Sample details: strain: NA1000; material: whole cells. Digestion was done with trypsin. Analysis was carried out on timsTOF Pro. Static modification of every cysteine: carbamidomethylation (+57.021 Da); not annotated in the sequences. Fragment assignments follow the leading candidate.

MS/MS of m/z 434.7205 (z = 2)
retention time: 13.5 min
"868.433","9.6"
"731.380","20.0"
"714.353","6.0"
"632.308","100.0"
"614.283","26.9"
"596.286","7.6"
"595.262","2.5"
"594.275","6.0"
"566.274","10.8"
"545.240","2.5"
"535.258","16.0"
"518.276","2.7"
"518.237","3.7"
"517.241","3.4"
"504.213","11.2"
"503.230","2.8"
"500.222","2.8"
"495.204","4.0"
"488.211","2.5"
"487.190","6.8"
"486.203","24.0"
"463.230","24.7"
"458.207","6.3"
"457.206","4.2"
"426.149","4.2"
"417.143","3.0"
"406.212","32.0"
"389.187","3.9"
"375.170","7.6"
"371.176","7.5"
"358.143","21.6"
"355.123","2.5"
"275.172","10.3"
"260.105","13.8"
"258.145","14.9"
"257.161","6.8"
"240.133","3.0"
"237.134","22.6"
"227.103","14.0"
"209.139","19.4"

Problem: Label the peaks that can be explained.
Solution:
632.308: y5+
406.212: y3+
463.230: b4+
486.203: PEMQ internal
237.134: b2+
358.143: PEM internal
731.380: y6+
209.139: a2+
535.258: y4+
258.145: y2-NH3+
227.103: PE internal
260.105: MQ internal
566.274: a5+
275.172: y2+
868.433: precursor+
257.161: y2-H2O+
594.275: b5+
714.353: y6-NH3+
389.187: y3-NH3+
517.241: y4-H2O+

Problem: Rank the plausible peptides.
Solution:
- HVPEMQK, 99%

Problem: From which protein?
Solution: N-acetyl-gamma-glutamyl-phosphate reductase (argC, B8H555), residues 185 to 191.

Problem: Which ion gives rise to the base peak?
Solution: m/z 632.308 = y5+; the last 5 residues (PEMQK), charge 1+.

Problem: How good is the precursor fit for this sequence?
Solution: m/z calculated: 434.7209. Resulting error: -0.9 ppm.

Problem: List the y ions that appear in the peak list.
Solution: y2, y3, y4, y5 and y6.